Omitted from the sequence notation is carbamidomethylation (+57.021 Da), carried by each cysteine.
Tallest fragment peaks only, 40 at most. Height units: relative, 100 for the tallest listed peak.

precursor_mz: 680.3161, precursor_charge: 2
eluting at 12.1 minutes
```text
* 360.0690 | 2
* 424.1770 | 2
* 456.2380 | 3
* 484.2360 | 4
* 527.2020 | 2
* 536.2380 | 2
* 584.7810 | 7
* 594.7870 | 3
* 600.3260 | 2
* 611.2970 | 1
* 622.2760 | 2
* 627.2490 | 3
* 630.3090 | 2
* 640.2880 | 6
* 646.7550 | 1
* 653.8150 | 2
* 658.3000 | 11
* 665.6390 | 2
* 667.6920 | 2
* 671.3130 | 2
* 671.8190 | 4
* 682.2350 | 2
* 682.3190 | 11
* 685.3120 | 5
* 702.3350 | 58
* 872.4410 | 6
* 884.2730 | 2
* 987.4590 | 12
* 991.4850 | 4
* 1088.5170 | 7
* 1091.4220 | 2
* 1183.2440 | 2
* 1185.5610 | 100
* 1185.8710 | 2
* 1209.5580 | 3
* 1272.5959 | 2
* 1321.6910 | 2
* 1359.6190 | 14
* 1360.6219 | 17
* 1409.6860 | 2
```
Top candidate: SSPTDGLPENSQK, probability 99%
Mods: none
Elemental formula: C55H90N16O24
Precursor mass error: -10.1 ppm
Bonds covered: 6 of 12
Protein match: FCP1 homology domain-containing protein (PDIGIT_LOCUS10411, A0A9W4UJV2)
Protein's organism: Periconia digitata
Observed mass: 1358.618 Da
Assigned peaks:
m/z 484.24: internal-PTDGL
m/z 527.20: b6-H2O+
m/z 584.78: y11-NH3++
m/z 640.29: b7-H2O+
m/z 658.30: b7+
m/z 671.31: prec-H2O++
m/z 685.31: y6-NH3+
m/z 702.34: y6+
m/z 872.44: y8+
m/z 987.46: y9+
m/z 1088.52: y10+
m/z 1185.56: y11+
m/z 1272.60: y12+
m/z 1359.62: prec+
m/z 1360.62: prec+ iso1

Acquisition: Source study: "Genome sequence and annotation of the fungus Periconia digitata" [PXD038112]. The material is from Periconia digitata. Experimental condition: strain: Y3 (CNCM I-4278); material: mycelium. Enzyme: trypsin. The instrument was timsTOF Pro.